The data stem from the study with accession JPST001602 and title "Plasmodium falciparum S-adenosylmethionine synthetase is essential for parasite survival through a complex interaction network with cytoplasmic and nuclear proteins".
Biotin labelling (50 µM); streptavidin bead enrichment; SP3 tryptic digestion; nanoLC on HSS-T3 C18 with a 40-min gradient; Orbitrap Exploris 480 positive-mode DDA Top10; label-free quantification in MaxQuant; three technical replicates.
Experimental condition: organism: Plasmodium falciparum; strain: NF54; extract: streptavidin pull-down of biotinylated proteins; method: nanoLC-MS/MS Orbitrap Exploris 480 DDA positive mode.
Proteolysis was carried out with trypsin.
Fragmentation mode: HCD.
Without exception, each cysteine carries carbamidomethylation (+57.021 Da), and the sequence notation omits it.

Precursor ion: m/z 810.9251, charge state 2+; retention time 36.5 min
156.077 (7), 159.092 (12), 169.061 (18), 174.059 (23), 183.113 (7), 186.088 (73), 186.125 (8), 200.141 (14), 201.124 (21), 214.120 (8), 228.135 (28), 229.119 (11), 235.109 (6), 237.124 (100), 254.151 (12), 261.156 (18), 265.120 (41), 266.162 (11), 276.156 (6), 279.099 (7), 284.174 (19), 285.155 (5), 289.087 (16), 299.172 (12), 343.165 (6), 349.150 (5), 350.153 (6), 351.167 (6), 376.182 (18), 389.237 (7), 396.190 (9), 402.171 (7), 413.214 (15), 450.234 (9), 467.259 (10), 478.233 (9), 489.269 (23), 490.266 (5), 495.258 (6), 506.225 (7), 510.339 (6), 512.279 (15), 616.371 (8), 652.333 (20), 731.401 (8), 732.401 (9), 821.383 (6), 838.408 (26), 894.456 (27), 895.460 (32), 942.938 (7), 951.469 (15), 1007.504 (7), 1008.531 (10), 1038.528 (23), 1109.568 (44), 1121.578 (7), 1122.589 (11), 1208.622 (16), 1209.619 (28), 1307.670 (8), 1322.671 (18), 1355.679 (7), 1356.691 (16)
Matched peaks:
261.156,y2+
376.182,y3+
489.269,y4+
652.333,y5+
838.408,y6+
1038.528,y8+
1109.568,y9+
1208.622,y10+
1322.671,y11+
186.088,b2+
299.172,b3+
413.214,b4+
512.279,b5+
821.383,y6-NH3+
169.061,b2-NH3+
396.190,b4-NH3+
495.258,b5-NH3+
285.155,int. NVA
506.225,int. YLDN
159.092,imm(W)
Proposed sequence: ANINVASIWYLDNK (99%)
PTMs: none | Elemental formula: C74H113N19O22 | Mass error: +3.0 ppm | Cleavages seen: 10 of 13